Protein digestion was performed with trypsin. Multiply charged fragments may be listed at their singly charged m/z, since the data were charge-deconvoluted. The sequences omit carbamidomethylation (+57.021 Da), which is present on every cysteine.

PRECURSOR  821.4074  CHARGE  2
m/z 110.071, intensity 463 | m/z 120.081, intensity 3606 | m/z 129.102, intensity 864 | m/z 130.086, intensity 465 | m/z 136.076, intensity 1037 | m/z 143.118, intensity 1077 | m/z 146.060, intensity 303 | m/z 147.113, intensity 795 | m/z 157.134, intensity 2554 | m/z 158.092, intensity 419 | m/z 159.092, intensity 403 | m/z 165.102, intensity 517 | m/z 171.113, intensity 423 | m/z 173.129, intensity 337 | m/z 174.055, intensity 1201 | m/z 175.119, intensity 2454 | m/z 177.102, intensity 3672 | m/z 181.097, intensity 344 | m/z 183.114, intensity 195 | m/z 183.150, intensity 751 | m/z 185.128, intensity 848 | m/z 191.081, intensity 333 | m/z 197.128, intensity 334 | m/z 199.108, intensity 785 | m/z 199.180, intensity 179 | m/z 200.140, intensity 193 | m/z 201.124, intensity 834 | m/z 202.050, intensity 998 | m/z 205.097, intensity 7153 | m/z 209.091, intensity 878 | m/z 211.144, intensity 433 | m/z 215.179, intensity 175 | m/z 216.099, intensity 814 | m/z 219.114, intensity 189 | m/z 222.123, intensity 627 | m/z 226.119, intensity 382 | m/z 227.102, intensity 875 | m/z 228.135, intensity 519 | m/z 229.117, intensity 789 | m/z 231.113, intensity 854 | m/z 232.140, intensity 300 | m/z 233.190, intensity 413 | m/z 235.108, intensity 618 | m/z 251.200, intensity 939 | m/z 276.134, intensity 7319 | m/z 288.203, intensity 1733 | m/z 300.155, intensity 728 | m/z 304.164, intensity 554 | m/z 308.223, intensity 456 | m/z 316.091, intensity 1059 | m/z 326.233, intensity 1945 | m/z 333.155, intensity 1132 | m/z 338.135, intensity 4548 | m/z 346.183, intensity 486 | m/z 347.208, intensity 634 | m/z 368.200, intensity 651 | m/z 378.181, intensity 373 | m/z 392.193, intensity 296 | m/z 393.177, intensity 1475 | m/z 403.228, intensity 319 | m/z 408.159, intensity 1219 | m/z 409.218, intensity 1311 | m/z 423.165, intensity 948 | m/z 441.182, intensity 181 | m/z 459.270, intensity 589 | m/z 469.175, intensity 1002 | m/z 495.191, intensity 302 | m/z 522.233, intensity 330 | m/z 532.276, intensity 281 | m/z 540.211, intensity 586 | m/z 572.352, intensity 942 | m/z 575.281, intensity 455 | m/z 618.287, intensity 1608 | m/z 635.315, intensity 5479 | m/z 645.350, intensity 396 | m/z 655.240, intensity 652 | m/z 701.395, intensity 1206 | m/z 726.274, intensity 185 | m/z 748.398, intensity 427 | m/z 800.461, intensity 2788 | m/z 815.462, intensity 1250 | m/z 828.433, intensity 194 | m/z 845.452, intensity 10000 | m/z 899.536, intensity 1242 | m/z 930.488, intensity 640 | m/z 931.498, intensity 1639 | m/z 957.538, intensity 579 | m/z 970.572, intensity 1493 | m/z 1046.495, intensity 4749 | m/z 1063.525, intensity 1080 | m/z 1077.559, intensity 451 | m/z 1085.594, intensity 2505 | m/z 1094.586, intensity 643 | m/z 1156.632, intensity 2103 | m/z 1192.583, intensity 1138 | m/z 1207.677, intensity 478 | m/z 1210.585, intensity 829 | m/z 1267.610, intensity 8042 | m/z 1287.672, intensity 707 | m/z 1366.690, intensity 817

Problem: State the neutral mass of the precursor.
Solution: M = (m/z − 1.00728) × 2 = 1640.800 Da.

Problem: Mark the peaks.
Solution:
imm. F	120.081
AV-CO internal	143.118
y1-NH3+	158.092
imm. W	159.092
AV internal	171.113
y1+	175.119
a2+	177.102
PI-CO internal	183.150
PE-CO internal	199.108
b2+	205.097
PE-H2O internal	209.091
PI internal	211.144
FA internal	219.114
PE internal	227.102
AVG internal	228.135
SF internal	235.108
b3+	276.134
VGF internal	304.164
y3-NH3+	392.193
y3+	409.218
GFW(diox) internal	423.165
VGFW(diox) internal	522.233
y5-NH3+	618.287
y5+	635.315
y6+	748.398
y7-NH3+	828.433
y7+	845.452
y8-NH3+	1046.495
y8+	1063.525
y9-H2O+	1192.583
y9+	1210.585
y10+	1267.610
y11+	1366.690

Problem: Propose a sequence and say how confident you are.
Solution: GFAVGFW(diox)PIPESFR
Reliability: 90%

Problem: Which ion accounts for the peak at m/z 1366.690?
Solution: m/z 1366.690 is assigned as y11+, that is, the last 11 residues (VGFWPIPESFR), charge 1+.

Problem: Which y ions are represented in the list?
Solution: y1, y3, y5, y6, y7, y8, y9, y10 and y11.